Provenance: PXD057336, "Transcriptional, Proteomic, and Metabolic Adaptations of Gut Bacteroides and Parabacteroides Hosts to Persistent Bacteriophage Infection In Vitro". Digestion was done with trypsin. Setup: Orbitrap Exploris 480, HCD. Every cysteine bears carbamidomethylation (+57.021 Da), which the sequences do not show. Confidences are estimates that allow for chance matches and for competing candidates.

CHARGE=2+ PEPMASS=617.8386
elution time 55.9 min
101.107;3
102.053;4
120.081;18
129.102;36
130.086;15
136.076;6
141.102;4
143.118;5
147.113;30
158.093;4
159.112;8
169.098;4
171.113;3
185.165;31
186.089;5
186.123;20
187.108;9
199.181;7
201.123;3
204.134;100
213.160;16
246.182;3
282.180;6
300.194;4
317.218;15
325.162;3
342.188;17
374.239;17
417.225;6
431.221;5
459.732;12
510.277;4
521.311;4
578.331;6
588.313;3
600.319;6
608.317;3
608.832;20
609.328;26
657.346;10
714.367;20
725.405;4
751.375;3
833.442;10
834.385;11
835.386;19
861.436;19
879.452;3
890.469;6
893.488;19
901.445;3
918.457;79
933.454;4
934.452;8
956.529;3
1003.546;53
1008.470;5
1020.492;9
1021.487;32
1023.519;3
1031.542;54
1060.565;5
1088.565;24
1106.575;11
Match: NARPAFGFGIGK
Confidence: very high, 99%
Other contenders: n/a
Modified residues: none; Chemical formula: C57H87N17O14; Mass error: +0.7 ppm; Explained intensity: 76%; Backbone bonds with an ion: 9 of 11; Neutral mass: 1233.663 Da; Order not shown by the fragments: N1-A2, P4-A5
Annotation: Imm-K at 101.107 | Imm-F at 120.081 | y1-H2O at 129.102 | y1-NH3 at 130.086 | int(PA-CO) at 141.102 | int(GI-CO) at 143.118 | y1 at 147.113 | a2 at 158.093 | int(PA) at 169.098 | int(GI) at 171.113 | b2 at 186.089 | y2-H2O at 186.123 | y2-NH3 at 187.108 | y2 at 204.134 | y3-NH3 at 300.194 | y3 at 317.218 | b3-NH3 at 325.162 | b3 at 342.188 | y4 at 374.239 | b8²⁺ at 431.221 | b9²⁺ at 459.732 | b5 at 510.277 | y5 at 521.311 | y6 at 578.331 | prec-H2O²⁺ at 608.832 | prec-NH3²⁺ at 609.328 | b6 at 657.346 | b7 at 714.367 | a8 at 833.442 | b8 at 861.436 | a9 at 890.469 | y9 at 893.488 | b9 at 918.457 | a10 at 1003.546 | b10 at 1031.542 | a11 at 1060.565 | b11 at 1088.565